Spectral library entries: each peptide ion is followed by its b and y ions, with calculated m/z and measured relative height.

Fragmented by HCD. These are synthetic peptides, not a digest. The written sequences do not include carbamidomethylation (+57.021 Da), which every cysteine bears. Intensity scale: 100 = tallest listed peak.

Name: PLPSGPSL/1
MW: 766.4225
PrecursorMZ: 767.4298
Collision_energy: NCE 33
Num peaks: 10
211.144 9 b(2)
219.134 1 y(2)
308.197 2 b(3)
316.187 17 y(3)
373.208 16 y(4)
395.229 3 b(4)
452.250 4 b(5)
460.240 6 y(5)
557.293 100 y(6)
670.377 7 y(7)

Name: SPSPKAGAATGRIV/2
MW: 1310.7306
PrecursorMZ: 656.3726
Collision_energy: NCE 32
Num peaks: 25
185.092 27 b(2)
231.170 2 y(2)
272.124 13 b(3)
369.177 2 b(4)
444.293 4 y(4)
472.288 15 y(10)^2
497.272 5 b(5)
520.814 100 y(11)^2
541.291 13 b(12)^2
545.341 7 y(5)
564.330 48 y(12)^2
568.309 12 b(6)
597.833 7 b(13)^2
612.857 15 y(13)^2
616.378 12 y(6)
625.330 2 b(7)
687.415 9 y(7)
696.367 2 b(8)
744.436 52 y(8)
767.405 3 b(9)
815.473 61 y(9)
868.452 1 b(10)
943.568 12 y(10)
1040.621 37 y(11)
1127.653 19 y(12)

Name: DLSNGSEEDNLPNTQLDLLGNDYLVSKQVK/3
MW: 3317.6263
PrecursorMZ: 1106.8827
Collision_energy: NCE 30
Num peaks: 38
147.113 5 y(1)
229.118 21 b(2)
246.181 2 y(2)
316.150 6 b(3)
374.240 6 y(3)
482.795 2 y(8)^2
487.215 9 b(5)
502.335 6 y(4)
589.367 36 y(5)
597.330 2 y(10)^2
625.841 11 y(11)^2
682.383 9 y(12)^2
688.435 16 y(6)
703.289 2 b(7)
738.925 5 y(13)^2
796.438 3 y(14)^2
801.519 9 y(7)
852.980 5 y(15)^2
917.009 2 y(16)^2
964.583 14 y(8)
967.533 7 y(17)^2
1024.555 2 y(18)^2
1061.402 2 b(10)
1073.081 100 y(19)^2
1079.609 7 y(9)
1174.486 11 b(11)
1186.645 8 y(21)^2
1193.652 7 y(10)
1244.158 7 y(22)^2
1250.674 48 y(11)
1308.679 6 y(23)^2
1363.758 15 y(12)
1373.201 4 y(24)^2
1416.717 2 y(25)^2
1445.227 3 y(26)^2
1476.842 10 y(13)
1591.869 8 y(14)
1704.953 2 y(15)

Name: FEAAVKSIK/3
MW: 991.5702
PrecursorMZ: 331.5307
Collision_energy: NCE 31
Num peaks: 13
147.113 100 y(1)
260.197 16 y(2)
277.118 23 b(2)
287.700 12 y(5)^2
323.218 14 y(6)^2
347.229 50 y(3)
348.155 22 b(3)
358.737 21 y(7)^2
423.258 5 y(8)^2
475.324 50 y(4)
574.392 32 y(5)
645.429 34 y(6)
716.466 8 y(7)

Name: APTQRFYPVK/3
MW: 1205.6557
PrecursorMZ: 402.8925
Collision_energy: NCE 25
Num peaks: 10
147.113 19 y(1)
169.097 8 b(2)
343.234 13 y(3)
432.722 4 b(7)^2
469.266 12 y(7)^2
481.248 6 b(8)^2
506.297 2 y(4)
519.790 100 y(8)^2
568.317 94 y(9)^2
864.436 4 b(7)

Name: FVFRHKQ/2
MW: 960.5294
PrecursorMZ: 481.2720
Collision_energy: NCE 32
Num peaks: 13
147.076 44 y(1)
247.144 16 b(2)
275.171 15 y(2)
358.204 12 y(5)^2
407.738 17 y(6)^2
408.237 43 b(6)^2
412.230 6 y(3)
550.314 20 b(4)
568.331 21 y(4)
687.373 18 b(5)
715.400 100 y(5)
814.468 22 y(6)
815.468 41 b(6)

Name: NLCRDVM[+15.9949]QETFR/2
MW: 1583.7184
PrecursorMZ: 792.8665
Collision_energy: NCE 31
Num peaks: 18
175.119 100 y(1)
228.134 21 b(2)
322.187 17 y(2)
388.165 12 b(3)
423.235 62 y(3)
544.266 12 b(4)
552.278 12 y(4)
632.276 12 b(10)^2
659.293 62 b(5)
679.303 12 y(10)^2
680.336 21 y(5)
758.361 21 b(6)
905.397 12 b(7)
926.440 25 y(7)
1033.455 12 b(8)
1041.467 17 y(8)
1162.498 21 b(9)
1410.614 17 b(11)

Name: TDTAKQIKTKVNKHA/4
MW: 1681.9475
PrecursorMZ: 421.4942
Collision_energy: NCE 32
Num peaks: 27
217.082 67 b(2)
227.114 100 y(2)
235.130 1 y(4)^2
284.664 3 y(5)^2
318.130 5 b(3)
348.711 9 y(6)^2
355.209 7 y(3)
399.235 24 y(7)^2
432.270 34 y(11)^3
443.753 3 b(8)^2
455.949 33 y(12)^3
463.283 20 y(8)^2
469.252 18 y(4)
486.288 11 b(13)^3
489.632 92 y(13)^3
519.825 17 y(9)^2
527.974 60 y(14)^3
531.974 4 b(14)^3
568.320 27 y(5)
583.854 28 y(10)^2
645.320 4 b(6)
647.901 41 y(11)^2
683.420 20 y(12)^2
696.415 15 y(6)
797.463 22 y(7)
925.558 5 y(8)
1038.642 3 y(9)

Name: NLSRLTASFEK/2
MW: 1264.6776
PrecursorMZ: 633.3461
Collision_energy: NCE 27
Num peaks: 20
147.113 77 y(1)
228.134 12 b(2)
276.155 36 y(2)
422.238 4 b(8)^2
423.224 17 y(3)
471.267 6 b(4)
510.256 15 y(4)
519.783 6 y(9)^2
560.293 4 b(10)^2
576.325 7 y(10)^2
581.293 18 y(5)
584.352 4 b(5)
682.341 8 y(6)
685.399 11 b(6)
756.436 19 b(7)
795.425 8 y(7)
843.468 43 b(8)
990.537 66 b(9)
1038.558 15 y(9)
1119.579 100 b(10)

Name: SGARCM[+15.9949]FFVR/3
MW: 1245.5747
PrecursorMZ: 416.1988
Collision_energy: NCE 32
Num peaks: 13
145.061 37 b(2)
175.119 74 y(1)
274.187 58 y(2)
372.199 9 b(4)
421.256 100 y(3)
516.249 9 y(7)^2
532.230 16 b(5)
551.768 37 y(8)^2
568.324 60 y(4)
580.279 63 y(9)^2
679.265 16 b(6)
826.333 2 b(7)
875.390 5 y(6)

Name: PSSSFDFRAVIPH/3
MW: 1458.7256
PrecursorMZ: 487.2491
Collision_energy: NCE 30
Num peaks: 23
156.077 37 y(1)
185.092 16 b(2)
253.130 100 y(2)
272.124 3 b(3)
359.156 2 b(4)
366.214 5 y(3)
420.248 55 y(7)^2
477.761 2 y(8)^2
498.233 9 b(9)^2
536.319 1 y(5)
547.767 19 b(10)^2
551.296 4 y(9)^2
594.812 6 y(10)^2
604.309 8 b(11)^2
621.251 12 b(6)
638.328 19 y(11)^2
652.835 1 b(12)^2
681.844 32 y(12)^2
839.489 3 y(7)
954.516 3 y(8)
1094.526 4 b(10)
1188.616 1 y(10)
1207.611 1 b(11)

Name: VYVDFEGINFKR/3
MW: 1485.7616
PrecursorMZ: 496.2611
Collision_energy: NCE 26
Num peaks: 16
175.119 4 y(1)
263.139 28 b(2)
303.214 2 y(2)
367.719 4 y(6)^2
432.240 5 y(7)^2
450.282 3 y(3)
505.775 31 y(8)^2
563.288 47 y(9)^2
564.325 12 y(4)
612.822 100 y(10)^2
677.409 4 y(5)
694.354 36 y(11)^2
734.431 25 y(6)
863.473 13 y(7)
1010.542 7 y(8)
1125.569 10 y(9)

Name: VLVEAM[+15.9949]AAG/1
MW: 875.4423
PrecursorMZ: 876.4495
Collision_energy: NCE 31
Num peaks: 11
213.160 100 b(2)
218.114 9 y(3)
312.228 47 b(3)
365.149 38 y(4)
436.186 28 y(5)
441.271 35 b(4)
512.308 52 b(5)
659.343 38 b(6)
664.297 12 y(7)
730.380 43 b(7)
801.417 8 b(8)

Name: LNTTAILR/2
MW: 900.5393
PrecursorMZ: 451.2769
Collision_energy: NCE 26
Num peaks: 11
175.119 5 y(1)
228.134 44 b(2)
287.190 2 y(5)^2
288.203 8 y(2)
329.182 8 b(3)
337.713 2 y(6)^2
401.287 13 y(3)
472.324 42 y(4)
573.372 40 y(5)
674.420 100 y(6)
788.462 32 y(7)